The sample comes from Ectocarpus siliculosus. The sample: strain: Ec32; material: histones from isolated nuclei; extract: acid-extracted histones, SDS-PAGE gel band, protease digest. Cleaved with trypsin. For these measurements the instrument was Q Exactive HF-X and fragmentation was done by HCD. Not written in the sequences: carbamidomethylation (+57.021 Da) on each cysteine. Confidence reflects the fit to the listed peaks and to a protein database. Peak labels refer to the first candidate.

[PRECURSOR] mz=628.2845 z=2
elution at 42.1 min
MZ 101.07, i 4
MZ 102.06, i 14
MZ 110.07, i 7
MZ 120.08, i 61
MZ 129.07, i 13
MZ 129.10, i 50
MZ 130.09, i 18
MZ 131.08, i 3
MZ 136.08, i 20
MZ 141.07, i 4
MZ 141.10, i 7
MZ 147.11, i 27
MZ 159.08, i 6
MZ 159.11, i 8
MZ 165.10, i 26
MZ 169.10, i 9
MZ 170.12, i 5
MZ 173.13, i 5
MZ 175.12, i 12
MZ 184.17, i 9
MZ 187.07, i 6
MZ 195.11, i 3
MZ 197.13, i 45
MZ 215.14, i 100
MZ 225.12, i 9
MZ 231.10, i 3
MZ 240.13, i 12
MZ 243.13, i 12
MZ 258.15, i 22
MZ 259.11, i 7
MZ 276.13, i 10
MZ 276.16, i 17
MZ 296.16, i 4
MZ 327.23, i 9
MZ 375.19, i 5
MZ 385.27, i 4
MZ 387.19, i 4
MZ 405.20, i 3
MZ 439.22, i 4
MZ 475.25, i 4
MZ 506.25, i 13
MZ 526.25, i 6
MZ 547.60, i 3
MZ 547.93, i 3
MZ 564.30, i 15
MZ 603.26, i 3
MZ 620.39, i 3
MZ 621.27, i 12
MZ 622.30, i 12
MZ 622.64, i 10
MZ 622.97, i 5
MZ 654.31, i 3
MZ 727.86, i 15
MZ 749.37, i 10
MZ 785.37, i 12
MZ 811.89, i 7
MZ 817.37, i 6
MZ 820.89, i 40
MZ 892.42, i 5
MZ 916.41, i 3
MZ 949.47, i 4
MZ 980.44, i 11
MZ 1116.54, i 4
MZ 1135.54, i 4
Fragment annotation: [(101.07, "imm(Q)"), (102.06, "imm(E)"), (120.08, "imm(F)"), (129.10, "y1-H2O"), (130.09, "y1-NH3"), (136.08, "imm(Y)"), (147.11, "y1"), (258.15, "y2-H2O"), (259.11, "b2-NH3"), (276.13, "b2"), (276.16, "y2"), (439.22, "y3"), (526.25, "y4"), (654.31, "y5"), (817.37, "y6"), (980.44, "y7")]
Sequence: FQYYQSYEK - 99%
Modified residues: none
Molecular formula: C60H78N12O18
Matched intensity: 35%
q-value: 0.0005
Organism: Ectocarpus siliculosus
Observed mass: 1254.554 Da
Order not shown by the fragments: F1-Q2
Looks chimeric with: EIADSFRDTVKDTEEK, charge 3, m/z 628.31; its peaks: b2 243.13, y3 405.20, y4 506.25, y5 621.27, y6 749.37